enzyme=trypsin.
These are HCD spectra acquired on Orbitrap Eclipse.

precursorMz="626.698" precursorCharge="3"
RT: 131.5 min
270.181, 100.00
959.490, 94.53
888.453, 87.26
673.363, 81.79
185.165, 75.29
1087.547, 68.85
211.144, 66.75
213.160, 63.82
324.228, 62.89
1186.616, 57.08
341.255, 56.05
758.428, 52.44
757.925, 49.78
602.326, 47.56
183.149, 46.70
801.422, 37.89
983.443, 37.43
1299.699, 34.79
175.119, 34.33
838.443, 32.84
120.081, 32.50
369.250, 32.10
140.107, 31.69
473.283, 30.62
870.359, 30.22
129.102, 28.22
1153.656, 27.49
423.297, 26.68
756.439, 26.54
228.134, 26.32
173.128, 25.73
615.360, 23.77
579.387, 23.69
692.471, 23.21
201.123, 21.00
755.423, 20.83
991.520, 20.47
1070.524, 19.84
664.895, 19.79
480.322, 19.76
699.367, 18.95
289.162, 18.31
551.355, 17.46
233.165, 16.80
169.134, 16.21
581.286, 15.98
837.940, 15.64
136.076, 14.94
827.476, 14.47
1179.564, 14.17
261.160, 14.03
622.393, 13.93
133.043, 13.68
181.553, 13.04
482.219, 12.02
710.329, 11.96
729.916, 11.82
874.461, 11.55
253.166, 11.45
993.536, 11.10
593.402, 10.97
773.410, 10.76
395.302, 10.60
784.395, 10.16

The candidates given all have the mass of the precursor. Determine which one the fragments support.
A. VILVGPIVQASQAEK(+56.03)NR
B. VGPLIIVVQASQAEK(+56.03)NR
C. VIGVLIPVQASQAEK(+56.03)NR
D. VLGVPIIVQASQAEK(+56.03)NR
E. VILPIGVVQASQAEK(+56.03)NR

Which one? D, VLGVPIIVQASQAEK(+56.03)NR. Counting the matched b and y ions gives 14 for A, 14 for B, 15 for C, 17 for D and 14 for E.

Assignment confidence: 90%
Identified fragments:
y1: 175.119
internal PI-CO: 183.149
a2: 185.165
internal PI: 211.144
b2: 213.160
internal VQ: 228.134
b3: 270.181
y2: 289.162
internal PII: 324.228
a4: 341.255
b4: 369.250
internal VPII: 423.297
y3: 473.283
internal PIIVQ: 551.355
b6: 579.387
y4: 602.326
internal PIIVQA: 622.393
y5: 673.363
b7: 692.471
y13++: 755.423
y6-NH3: 784.395
y6: 801.422
y7: 888.453
y8: 959.490
y9-NH3: 1070.524
y9: 1087.547
y10: 1186.616
y11: 1299.699